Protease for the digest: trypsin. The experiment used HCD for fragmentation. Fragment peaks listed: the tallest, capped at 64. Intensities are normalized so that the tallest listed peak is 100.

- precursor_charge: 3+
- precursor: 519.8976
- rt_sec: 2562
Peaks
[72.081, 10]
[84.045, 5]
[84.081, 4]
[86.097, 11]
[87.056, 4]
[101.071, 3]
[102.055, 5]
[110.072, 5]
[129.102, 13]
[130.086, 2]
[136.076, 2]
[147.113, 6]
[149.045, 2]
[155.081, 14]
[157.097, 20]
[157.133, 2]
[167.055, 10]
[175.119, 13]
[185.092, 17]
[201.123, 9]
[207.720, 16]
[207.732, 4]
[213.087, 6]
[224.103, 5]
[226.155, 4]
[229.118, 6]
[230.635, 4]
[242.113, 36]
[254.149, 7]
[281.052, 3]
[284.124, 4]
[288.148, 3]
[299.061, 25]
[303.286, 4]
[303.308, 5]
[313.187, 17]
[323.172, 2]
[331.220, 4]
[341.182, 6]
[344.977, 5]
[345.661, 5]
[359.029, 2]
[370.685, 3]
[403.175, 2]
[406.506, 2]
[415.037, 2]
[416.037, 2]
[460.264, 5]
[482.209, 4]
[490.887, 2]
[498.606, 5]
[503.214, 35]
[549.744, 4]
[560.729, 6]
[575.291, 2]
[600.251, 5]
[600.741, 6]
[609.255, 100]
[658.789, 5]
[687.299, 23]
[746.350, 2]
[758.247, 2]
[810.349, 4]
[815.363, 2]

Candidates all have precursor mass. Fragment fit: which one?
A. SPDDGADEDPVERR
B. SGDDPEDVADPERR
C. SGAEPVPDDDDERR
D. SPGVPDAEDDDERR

Answer: D
Count the b and y ions that match: 6 for A, 4 for B, 8 for C and 16 for D.

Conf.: confident
Identified fragments: V immonium 72.081 | E-H2O immonium 84.045 | E immonium 102.055 | internal-PG 155.081 | a2 157.097 | y1 175.119 | b2 185.092 | internal-PD 213.087 | b3-H2O 224.103 | y3^2 230.635 | b3 242.113 | internal-PGV 254.149 | internal-PDA 284.124 | y4^2 288.148 | a4 313.187 | b4-H2O 323.172 | y2 331.220 | b4 341.182 | y5^2 345.661 | y6^2 403.175 | y3 460.264 | y13^3 490.887 | y8^2 503.214 | y9^2 560.729 | y4 575.291 | y10-H2O^2 600.251 | y10-NH3^2 600.741 | y10^2 609.255 | y11^2 658.789 | y12^2 687.299